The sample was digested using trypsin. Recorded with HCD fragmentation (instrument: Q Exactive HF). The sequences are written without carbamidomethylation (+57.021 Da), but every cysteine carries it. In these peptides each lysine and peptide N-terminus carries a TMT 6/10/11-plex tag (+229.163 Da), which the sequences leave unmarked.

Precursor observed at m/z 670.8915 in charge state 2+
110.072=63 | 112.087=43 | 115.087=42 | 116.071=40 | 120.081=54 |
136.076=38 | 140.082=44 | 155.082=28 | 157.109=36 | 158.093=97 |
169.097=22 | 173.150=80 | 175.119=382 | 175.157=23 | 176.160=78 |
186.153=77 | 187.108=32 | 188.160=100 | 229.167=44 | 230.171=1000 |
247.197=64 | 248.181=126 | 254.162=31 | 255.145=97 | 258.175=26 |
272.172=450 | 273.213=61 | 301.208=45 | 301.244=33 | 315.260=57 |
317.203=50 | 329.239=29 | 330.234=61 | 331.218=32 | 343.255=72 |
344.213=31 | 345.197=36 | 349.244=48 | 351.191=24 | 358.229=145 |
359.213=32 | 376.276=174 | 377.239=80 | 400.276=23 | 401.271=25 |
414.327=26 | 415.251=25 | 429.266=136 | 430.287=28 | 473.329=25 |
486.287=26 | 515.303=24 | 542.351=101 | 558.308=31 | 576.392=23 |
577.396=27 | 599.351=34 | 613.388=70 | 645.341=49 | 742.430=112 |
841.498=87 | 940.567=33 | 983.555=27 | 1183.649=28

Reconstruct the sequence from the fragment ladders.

The neutral mass of the precursor (m/z 670.8915, 2+) is 1339.768 Da.

Beginning at water plus a proton (19.018), read the y ions from the C-terminus:
y1 175.119: +156.101 = R
y2 272.172: +97.053 = P
y ion 599.351: +327.179 = an unresolved gap
y ion 983.555: +384.204 = an unresolved gap
Interval from the last y ion to the full peptide (MH+): 357.22 = Q with the terminal +229.16

Stepping through the b ions from the N-terminus, beginning from a proton (1.007):
b1 358.229: +357.222 = Q with the terminal +229.16
b2 429.266: +71.037 = A
b3 542.351: +113.085 = L/I
b4 613.388: +71.037 = A
b5 742.430: +129.042 = E
b6 841.498: +99.068 = V
b7 940.567: +99.069 = V
How far from the last b ion to MH+ minus water? 382.20 = an unresolved gap

Across the two ladders, b 940.567 to the complement of y 272.172: 129.04 = E

We match the spectrum to QALAEVVEPR, calculated mass 1339.766 Da. Caveat: nothing in these steps tells L from I.

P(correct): 0.99
Interpreted peaks:
y1	175.119
y2	272.172
y5	599.351
y9	983.555
b1	358.229
b2	429.266
b3	542.351
b4	613.388
b5	742.430
b6	841.498
b7	940.567
y1-H2O	157.109
y1-NH3	158.093
y2-H2O	254.162
y2-NH3	255.145
a1	330.234
a2	401.271
imm(R-NH3)	112.087
tag ion	230.171